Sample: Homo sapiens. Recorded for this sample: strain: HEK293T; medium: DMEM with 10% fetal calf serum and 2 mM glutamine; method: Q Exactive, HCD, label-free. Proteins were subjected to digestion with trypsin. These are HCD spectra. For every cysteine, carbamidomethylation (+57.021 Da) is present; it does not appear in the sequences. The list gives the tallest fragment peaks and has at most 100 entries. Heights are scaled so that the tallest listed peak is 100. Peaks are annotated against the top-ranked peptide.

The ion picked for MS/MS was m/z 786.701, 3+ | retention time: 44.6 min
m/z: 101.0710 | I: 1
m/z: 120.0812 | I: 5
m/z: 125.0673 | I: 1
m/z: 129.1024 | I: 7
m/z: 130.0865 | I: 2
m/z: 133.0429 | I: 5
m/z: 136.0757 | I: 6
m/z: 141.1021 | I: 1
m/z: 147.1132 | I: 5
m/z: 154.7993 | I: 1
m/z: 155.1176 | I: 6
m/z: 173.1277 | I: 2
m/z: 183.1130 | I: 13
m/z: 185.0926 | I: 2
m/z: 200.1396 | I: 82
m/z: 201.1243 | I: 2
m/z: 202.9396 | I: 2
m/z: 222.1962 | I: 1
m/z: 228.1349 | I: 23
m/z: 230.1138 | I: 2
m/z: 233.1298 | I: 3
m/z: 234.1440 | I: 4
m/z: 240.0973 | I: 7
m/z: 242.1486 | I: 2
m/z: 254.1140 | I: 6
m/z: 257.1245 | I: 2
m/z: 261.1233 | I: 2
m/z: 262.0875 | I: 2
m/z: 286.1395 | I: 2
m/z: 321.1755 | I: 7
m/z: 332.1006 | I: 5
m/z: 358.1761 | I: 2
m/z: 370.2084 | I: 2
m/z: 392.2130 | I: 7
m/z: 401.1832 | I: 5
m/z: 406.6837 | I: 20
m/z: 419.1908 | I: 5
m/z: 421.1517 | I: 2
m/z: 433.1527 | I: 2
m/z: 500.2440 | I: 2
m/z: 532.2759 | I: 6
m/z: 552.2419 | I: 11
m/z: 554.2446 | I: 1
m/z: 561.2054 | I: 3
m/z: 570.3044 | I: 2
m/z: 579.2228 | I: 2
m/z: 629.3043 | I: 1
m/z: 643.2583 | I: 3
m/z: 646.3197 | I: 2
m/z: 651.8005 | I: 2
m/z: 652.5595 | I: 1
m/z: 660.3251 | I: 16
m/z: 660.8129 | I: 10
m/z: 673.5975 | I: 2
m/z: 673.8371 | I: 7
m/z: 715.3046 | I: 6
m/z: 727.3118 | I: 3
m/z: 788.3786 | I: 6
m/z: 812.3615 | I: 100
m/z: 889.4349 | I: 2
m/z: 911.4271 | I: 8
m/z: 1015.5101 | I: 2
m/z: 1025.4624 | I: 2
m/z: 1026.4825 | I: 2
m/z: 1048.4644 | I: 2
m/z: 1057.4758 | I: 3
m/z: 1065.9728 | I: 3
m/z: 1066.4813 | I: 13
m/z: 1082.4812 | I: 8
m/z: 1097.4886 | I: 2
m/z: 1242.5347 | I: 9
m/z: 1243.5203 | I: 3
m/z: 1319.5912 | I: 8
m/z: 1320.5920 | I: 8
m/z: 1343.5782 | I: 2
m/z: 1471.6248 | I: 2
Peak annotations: {"147.11": "y1", "234.14": "y2", "321.18": "y3", "392.21": "y4", "552.24": "y5", "715.30": "y6", "812.36": "y7", "406.68": "y7++", "911.43": "y8", "1025.46": "y9", "1082.48": "y10", "1242.53": "y11", "1343.58": "y12", "1471.62": "y13", "1065.97": "y19++", "228.13": "b2", "646.32": "b6", "1015.51": "b9", "129.10": "y1-H2O", "130.09": "y1-NH3", "727.31": "y13-H2O++", "1057.48": "y19-NH3++", "629.30": "b6-NH3", "200.14": "a2", "185.09": "internal-PS", "230.11": "internal-QT", "233.13": "internal-PY-CO", "242.15": "internal-LQ", "257.12": "internal-QQ", "261.12": "internal-PY", "332.10": "internal-CGN", "370.21": "internal-LQQ", "419.19": "internal-PSSF", "421.15": "internal-PYC", "532.28": "internal-PSSFL", "579.22": "internal-PYCAS", "101.07": "imm(Q)", "120.08": "imm(F)", "133.04": "imm(C(cam))", "136.08": "imm(Y)"}
Proposed sequence: NLPSSFLQQTCGNVPYCASSK - high
Modified residues: only the fixed ones; Molecular formula: C100H156N28O34S2; Cleavages seen: 15 of 20; From protein: Mitogen-activated protein kinase kinase kinase 21 (MAP3K21, Q5TCX8); Organism: Homo sapiens